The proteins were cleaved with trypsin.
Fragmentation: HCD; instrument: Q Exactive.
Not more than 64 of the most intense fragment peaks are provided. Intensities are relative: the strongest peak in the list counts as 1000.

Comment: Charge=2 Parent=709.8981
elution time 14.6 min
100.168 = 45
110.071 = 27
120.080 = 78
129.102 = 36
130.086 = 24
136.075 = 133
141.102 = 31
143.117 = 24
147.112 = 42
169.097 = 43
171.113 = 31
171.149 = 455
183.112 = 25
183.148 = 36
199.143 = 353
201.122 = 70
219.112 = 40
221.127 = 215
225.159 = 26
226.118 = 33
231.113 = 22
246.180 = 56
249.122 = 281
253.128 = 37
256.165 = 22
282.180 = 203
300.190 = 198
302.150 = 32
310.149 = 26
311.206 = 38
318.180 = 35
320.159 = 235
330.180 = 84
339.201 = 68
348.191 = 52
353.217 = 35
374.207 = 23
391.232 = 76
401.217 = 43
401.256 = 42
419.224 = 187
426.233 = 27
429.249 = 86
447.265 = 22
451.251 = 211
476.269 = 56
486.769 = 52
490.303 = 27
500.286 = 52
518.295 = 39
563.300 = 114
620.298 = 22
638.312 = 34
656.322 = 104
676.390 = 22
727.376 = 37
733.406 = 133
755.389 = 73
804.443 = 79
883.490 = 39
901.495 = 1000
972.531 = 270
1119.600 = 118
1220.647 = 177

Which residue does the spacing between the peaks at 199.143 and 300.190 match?
Gap of 101.047 observed, consistent with residue mass 101.048 for threonine (T).

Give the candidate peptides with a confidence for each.
VVTFAPAGLSTEVK (confident, 99%)

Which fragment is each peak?
147.112: y1 | 246.180: y2 | 476.269: y4 | 563.300: y5 | 676.390: y6 | 733.406: y7 | 804.443: y8 | 901.495: y9 | 451.251: y9++ | 972.531: y10 | 486.769: y10++ | 1119.600: y11 | 1220.647: y12 | 199.143: b2 | 300.190: b3 | 518.295: b5 | 129.102: y1-H2O | 130.086: y1-NH3 | 883.490: y9-H2O | 282.180: b3-H2O | 429.249: b4-H2O | 500.286: b5-H2O | 171.149: a2 | 490.303: a5 | 141.102: AP-CO internal | 143.117: GL-CO internal | 169.097: AP internal | 171.113: GL internal | 183.112: VT-H2O internal | 201.122: VT internal | 219.112: FA internal | 221.127: TF-CO internal | 226.118: PAG internal | 231.113: TF-H2O internal | 249.122: TF internal | 302.150: TFA-H2O internal | 320.159: TFA internal | 330.180: VTF-H2O internal | 339.201: PAGL internal | 348.191: VTF internal | 419.224: VTFA internal | 426.233: PAGLS internal | 120.080: F immonium

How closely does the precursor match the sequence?
The computed m/z is 709.8981; the error is therefore 0.0 ppm.

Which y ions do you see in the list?
y1, y2, y4, y5, y6, y7, y8, y9, y10, y11 and y12.

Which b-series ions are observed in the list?
b2, b3 and b5.